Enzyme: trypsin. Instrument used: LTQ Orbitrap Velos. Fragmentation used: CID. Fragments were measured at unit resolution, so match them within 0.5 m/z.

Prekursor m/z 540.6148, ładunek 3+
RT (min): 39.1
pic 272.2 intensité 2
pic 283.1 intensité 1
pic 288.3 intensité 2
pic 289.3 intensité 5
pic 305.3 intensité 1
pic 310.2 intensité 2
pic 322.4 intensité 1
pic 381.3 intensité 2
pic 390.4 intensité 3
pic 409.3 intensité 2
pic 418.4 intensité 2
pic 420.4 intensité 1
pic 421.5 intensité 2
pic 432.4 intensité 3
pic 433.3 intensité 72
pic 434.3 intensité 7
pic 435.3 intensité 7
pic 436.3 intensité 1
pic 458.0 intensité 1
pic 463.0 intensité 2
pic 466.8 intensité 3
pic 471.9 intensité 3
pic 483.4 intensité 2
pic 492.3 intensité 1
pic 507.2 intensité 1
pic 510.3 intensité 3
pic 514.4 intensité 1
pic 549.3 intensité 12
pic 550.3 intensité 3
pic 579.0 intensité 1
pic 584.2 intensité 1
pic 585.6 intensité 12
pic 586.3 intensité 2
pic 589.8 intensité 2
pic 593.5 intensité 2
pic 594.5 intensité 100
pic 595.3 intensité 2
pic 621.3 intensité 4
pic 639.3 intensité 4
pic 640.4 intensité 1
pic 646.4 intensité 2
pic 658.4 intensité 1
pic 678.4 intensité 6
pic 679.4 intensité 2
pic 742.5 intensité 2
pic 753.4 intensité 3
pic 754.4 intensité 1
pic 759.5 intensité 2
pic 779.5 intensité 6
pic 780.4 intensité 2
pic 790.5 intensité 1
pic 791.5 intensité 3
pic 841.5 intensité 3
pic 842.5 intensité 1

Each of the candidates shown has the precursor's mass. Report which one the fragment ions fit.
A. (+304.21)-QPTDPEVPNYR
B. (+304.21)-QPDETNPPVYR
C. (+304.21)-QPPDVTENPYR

Answer C: (+304.21)-QPPDVTENPYR.

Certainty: 0.99
Ions assigned:
- y10²⁺, 594.5
- b1, 433.3
- y10-H2O²⁺, 585.6
- y4, 549.3
- b1 M+1, 434.3
- y6, 779.5
- y5, 678.4
- b6²⁺, 471.9
- b5, 841.5
- y4 M+1, 550.3
- y6²⁺, 390.4
- b5²⁺, 421.5
- b4, 742.5
- y6 M+1, 780.4
- y5 M+1, 679.4
- b5 M+1, 842.5